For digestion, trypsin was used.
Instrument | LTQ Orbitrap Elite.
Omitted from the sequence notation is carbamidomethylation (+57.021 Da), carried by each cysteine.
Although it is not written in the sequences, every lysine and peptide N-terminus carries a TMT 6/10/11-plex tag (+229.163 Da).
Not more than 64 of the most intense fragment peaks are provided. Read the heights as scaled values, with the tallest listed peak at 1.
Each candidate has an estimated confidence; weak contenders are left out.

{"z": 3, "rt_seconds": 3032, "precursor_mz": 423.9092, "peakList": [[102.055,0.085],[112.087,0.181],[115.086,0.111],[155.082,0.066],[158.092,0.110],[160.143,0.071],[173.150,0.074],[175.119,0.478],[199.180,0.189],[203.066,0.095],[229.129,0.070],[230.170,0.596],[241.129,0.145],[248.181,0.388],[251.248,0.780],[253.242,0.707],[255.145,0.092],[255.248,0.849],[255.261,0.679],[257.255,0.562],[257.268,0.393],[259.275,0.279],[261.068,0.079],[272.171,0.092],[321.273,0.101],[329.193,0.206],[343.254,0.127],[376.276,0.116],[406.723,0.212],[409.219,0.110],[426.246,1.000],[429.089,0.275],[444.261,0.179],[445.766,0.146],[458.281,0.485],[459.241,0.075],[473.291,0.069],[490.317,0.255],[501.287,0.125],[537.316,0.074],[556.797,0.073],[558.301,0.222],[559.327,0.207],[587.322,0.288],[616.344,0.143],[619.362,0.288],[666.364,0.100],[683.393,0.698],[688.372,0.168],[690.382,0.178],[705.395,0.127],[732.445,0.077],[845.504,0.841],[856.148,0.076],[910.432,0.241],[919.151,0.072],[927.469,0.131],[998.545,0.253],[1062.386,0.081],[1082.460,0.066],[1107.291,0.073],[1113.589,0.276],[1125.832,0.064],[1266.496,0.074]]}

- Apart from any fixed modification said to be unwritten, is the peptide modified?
  Nope.

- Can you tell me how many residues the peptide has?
  Number of residues: 9.

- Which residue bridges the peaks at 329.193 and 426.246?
  Taking the difference yields 97.053, in agreement with proline (P), residue mass 97.053.

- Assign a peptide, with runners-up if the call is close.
  * IDETRPGPR (prob. 99%)

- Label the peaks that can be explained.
  y4 426.246, y6 683.393, cleaved tag 230.170, b2 458.281, y1 175.119, b3 587.322, b7 998.545, y8-17 910.432, y7^2 406.723, a3 559.327, y3 329.193, immonium R-17 112.087, b4 688.372, y8 927.469, b1 343.254, y4-17 409.219, y1-17 158.092, y6-17 666.364, y2-17 255.145, y2 272.171, immonium E 102.055

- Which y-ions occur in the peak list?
  y1, y2, y3, y4, y6, y7 and y8.

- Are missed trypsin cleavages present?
  Missed cleavages: none.

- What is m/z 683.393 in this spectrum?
  The identity of the m/z 683.393 peak is y6: the last 6 residues (TRPGPR), charge 1+.

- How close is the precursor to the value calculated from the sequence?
  Error in ppm: +1.4 (calculated m/z 423.9086).